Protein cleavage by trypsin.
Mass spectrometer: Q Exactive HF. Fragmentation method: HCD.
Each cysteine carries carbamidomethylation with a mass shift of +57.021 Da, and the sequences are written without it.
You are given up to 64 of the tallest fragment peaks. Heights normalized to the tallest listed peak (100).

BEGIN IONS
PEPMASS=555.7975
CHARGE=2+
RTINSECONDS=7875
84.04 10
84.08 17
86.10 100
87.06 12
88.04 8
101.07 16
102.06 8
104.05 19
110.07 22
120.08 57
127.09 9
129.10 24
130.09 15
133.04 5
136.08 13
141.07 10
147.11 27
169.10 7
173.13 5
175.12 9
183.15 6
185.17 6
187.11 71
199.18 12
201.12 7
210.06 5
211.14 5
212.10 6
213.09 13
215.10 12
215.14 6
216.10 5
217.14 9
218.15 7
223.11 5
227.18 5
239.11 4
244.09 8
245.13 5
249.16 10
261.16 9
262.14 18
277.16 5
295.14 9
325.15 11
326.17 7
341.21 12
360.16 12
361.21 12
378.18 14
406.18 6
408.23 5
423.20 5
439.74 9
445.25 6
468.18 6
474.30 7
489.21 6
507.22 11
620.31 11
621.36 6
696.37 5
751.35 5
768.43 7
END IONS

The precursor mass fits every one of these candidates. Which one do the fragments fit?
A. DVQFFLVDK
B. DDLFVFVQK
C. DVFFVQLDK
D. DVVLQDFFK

A, namely DVQFFLVDK.

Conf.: 99%
Fragment assignments: {"imm(L/I)": 86.10, "a2": 187.11, "imm(F)": 120.08, "y1": 147.11, "y1-H2O": 129.10, "y2": 262.14, "imm(K-NH3)": 84.08, "imm(Q)": 101.07, "y1-NH3": 130.09, "y3": 361.21, "b2": 215.10, "b3-H2O": 325.15, "imm(Q-NH3)": 84.04, "int(FL)": 261.16, "int(FF)": 295.14, "y7-H2O²⁺": 439.74, "a1": 88.04, "y4": 474.30, "y6": 768.43, "y5": 621.36, "int(QFF)": 423.20, "int(FFL)": 408.23}